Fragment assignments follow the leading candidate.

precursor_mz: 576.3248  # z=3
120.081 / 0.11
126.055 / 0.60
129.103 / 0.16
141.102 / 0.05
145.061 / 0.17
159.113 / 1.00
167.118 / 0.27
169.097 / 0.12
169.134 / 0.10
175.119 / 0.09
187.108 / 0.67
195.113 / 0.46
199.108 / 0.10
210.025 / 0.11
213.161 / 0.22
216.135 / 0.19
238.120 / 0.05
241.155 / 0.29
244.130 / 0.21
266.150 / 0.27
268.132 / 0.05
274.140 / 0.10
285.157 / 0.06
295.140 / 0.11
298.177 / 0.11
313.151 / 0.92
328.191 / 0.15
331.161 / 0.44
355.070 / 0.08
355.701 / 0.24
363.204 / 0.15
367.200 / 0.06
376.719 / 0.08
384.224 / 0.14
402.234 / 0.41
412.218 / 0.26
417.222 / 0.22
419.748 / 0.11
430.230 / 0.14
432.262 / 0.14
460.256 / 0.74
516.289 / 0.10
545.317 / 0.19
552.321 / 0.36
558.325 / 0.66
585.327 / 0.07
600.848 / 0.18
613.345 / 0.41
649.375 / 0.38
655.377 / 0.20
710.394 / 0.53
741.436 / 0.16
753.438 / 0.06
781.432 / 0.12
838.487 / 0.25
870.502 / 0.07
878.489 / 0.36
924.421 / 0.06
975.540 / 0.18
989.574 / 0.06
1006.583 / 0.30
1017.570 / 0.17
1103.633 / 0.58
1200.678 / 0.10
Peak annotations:
ion	m/z
y1	175.119
b2-NH3	199.108
b2	216.135
VSG internal	244.130
PPA internal	266.150
SVS internal	274.140
VGGA internal	285.157
b3-NH3	298.177
b7++	328.191
SVSG internal	331.161
y8++	355.701
PPPA internal	363.204
b8++	376.719
b4-H2O	384.224
b4	402.234
y5	417.222
PPPPA internal	460.256
y6	516.289
b6	558.325
y13++	585.327
y7	613.345
b7	655.377
y8	710.394
y9	781.432
y10	878.489
y11	975.540
a11	989.574
b11	1017.570
Putative IDs:
1. KSVSGVPPPPAPPVGGAGR - favoured
2. SVSGVPPPPAPPVGGAGRK - outside chance
The fragments do not clearly separate these candidates.
Measured neutral mass: 1725.953 Da

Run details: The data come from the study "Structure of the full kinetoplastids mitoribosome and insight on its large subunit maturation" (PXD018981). Species listed for the study: Leishmania tarentolae and Trypanosoma cruzi cruzi. The enzyme used for digestion was trypsin. The peptides were measured on Q Exactive.